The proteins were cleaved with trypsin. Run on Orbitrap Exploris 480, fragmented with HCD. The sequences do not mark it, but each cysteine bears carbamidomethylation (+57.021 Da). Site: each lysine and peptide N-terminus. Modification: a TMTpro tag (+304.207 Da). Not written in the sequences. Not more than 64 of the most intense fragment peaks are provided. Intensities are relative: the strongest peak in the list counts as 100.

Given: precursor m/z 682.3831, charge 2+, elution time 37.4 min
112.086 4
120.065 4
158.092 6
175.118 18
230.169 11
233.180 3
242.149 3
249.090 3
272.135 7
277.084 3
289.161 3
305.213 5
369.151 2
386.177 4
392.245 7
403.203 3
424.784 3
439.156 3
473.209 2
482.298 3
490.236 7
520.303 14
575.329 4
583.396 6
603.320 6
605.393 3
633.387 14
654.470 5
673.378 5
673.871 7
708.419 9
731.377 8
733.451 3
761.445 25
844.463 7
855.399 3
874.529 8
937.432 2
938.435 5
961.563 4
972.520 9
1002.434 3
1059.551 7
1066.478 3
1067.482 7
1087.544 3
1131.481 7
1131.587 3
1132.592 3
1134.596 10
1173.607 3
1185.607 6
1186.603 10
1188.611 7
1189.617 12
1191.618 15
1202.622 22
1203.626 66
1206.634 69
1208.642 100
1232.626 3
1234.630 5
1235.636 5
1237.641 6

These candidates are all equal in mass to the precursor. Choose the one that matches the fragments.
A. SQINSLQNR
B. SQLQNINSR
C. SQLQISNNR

C: SQLQISNNR. Series b and y, matched ions: 8 for A, 9 for B and 14 for C.

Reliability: confident, 99%
What each peak is: imm R-NH3 112.086 | y1-NH3+ 158.092 | y1+ 175.118 | y2-NH3+ 272.135 | y2+ 289.161 | intact tag 305.213 | y3-NH3+ 386.177 | b1+ 392.245 | y3+ 403.203 | y4-NH3+ 473.209 | y4+ 490.236 | b2+ 520.303 | y5+ 603.320 | a3+ 605.393 | b3+ 633.387 | parent-H2O++ 673.378 | parent-NH3++ 673.871 | y6+ 731.377 | a4+ 733.451 | b4+ 761.445 | y7+ 844.463 | b5+ 874.529 | b6+ 961.563 | y8+ 972.520